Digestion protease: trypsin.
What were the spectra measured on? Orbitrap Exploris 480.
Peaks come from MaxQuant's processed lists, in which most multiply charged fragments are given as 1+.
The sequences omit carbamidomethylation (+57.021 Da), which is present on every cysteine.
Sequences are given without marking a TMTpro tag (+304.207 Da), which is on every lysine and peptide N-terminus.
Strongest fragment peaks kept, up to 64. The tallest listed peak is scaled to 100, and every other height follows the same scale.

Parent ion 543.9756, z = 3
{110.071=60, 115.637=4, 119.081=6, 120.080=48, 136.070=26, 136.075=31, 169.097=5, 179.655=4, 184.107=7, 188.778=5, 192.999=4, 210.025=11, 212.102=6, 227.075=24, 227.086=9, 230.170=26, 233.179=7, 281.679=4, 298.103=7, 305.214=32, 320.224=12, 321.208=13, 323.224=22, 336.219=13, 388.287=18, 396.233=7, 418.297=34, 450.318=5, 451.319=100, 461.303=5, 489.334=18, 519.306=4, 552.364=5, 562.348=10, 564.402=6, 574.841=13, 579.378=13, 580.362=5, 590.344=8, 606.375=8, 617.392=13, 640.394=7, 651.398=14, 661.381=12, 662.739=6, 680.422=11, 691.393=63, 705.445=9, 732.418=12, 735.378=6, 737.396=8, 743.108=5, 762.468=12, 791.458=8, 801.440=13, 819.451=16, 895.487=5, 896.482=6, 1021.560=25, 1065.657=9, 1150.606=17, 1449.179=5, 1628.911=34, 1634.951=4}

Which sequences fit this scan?
LAQDSMTQK
Estimated confidence: 0.99

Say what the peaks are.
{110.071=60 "n/a", 115.637=4 "n/a", 119.081=6 "n/a", 120.080=48 "n/a", 136.070=26 "n/a", 136.075=31 "n/a", 169.097=5 "n/a", 179.655=4 "n/a", 184.107=7 "n/a", 188.778=5 "n/a", 192.999=4 "n/a", 210.025=11 "n/a", 212.102=6 "n/a", 227.075=24 "n/a", 227.086=9 "n/a", 230.170=26 "n/a", 233.179=7 "n/a", 281.679=4 "y2-NH3++", 298.103=7 "n/a", 305.214=32 "intact tag", 320.224=12 "n/a", 321.208=13 "n/a", 323.224=22 "n/a", 336.219=13 "n/a", 388.287=18 "n/a", 396.233=7 "n/a", 418.297=34 "b1", 450.318=5 "n/a", 451.319=100 "y1", 461.303=5 "n/a", 489.334=18 "b2", 519.306=4 "n/a", 552.364=5 "n/a", 562.348=10 "y2-NH3", 564.402=6 "n/a", 574.841=13 "n/a", 579.378=13 "y2", 580.362=5 "n/a", 590.344=8 "n/a", 606.375=8 "n/a", 617.392=13 "b3", 640.394=7 "n/a", 651.398=14 "n/a", 661.381=12 "n/a", 662.739=6 "n/a", 680.422=11 "y3", 691.393=63 "n/a", 705.445=9 "n/a", 732.418=12 "b4", 735.378=6 "n/a", 737.396=8 "n/a", 743.108=5 "n/a", 762.468=12 "n/a", 791.458=8 "a5", 801.440=13 "b5-H2O", 819.451=16 "b5", 895.487=5 "n/a", 896.482=6 "n/a", 1021.560=25 "n/a", 1065.657=9 "n/a", 1150.606=17 "n/a", 1449.179=5 "n/a", 1628.911=34 "n/a", 1634.951=4 "n/a"}

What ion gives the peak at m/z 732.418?
The annotation at m/z 732.418 is b4, which stands for the first 4 residues (LAQD), charge 1+.

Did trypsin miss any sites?
None.

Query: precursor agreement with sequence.
Using the theoretical m/z of 543.9757, one obtains an error of -0.2 ppm.

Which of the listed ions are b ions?
b1, b2, b3, b4 and b5.